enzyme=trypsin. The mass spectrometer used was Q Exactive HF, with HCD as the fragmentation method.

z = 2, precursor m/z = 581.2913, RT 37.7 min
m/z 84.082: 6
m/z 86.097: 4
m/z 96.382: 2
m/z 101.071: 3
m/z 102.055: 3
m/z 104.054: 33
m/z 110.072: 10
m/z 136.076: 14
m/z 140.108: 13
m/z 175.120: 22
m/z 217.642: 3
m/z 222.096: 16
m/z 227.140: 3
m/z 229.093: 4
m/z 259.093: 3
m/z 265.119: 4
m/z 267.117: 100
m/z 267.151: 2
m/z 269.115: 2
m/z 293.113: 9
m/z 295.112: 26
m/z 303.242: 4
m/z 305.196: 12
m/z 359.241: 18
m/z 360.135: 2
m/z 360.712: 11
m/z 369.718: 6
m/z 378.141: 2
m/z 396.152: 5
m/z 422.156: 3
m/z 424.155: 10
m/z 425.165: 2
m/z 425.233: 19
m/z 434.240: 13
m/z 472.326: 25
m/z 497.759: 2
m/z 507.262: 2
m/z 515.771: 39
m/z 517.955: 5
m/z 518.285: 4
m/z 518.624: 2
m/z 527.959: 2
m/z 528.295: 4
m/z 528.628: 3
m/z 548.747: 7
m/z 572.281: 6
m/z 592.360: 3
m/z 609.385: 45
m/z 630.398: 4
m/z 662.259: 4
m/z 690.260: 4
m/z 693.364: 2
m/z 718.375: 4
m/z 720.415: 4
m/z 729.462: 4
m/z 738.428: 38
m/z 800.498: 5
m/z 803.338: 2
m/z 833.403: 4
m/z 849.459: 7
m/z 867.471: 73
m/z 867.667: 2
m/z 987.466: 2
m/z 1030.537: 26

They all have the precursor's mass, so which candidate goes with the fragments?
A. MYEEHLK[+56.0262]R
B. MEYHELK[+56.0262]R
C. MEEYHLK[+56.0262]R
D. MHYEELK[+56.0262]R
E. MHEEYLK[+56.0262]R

Answer: A

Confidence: 90%
Labelled peaks:
86.10	immonium L/I
102.06	immonium E
104.05	immonium M
110.07	immonium H
136.08	immonium Y
175.12	y1
259.09	int EE
265.12	int YE-CO
267.12	a2
293.11	int YE
295.11	b2
305.20	y4++
359.24	y2
360.71	y5-H2O++
369.72	y5++
378.14	int EEH-H2O
396.15	int EEH
422.16	int YEE
424.16	b3
425.23	y6-H2O++
434.24	y6++
472.33	y3
507.26	y7-NH3++
515.77	y7++
572.28	p-H2O++
592.36	y4-NH3
609.39	y4
662.26	a5
690.26	b5
720.42	y5-H2O
738.43	y5
803.34	b6
849.46	y6-H2O
867.47	y6
987.47	b7
1030.54	y7